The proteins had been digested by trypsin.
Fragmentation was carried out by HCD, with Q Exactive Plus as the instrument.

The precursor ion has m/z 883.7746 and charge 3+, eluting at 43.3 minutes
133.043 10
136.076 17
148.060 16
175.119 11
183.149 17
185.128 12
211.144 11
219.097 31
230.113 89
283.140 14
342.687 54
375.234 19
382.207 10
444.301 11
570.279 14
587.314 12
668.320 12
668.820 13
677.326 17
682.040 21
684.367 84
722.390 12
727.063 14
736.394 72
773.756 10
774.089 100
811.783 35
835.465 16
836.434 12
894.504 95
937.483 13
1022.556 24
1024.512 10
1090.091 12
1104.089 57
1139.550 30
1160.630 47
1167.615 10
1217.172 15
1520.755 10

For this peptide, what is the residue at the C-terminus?
R, that is, arginine.

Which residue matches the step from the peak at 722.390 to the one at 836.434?
With a residue mass of 114.043, asparagine (N) matches the gap of 114.044.

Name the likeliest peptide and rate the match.
[+229.1629]-TIYDNTSNNTEC[+57.0215]LPLPPDSLR - confident

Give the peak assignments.
133.04 [C(cam) immonium] | 136.08 [Y immonium] | 175.12 [y1] | 342.69 [y6(2+)] | 375.23 [y3] | 444.30 [b2] | 587.31 [y5] | 684.37 [y6] | 722.39 [b4] | 836.43 [b5] | 894.50 [y8] | 937.48 [b6] | 1024.51 [b7] | 1167.62 [y10]

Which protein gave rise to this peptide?
Class I SAM-dependent methyltransferase (E8L03_13100, A0ABX6NHS8), residues 51 to 71.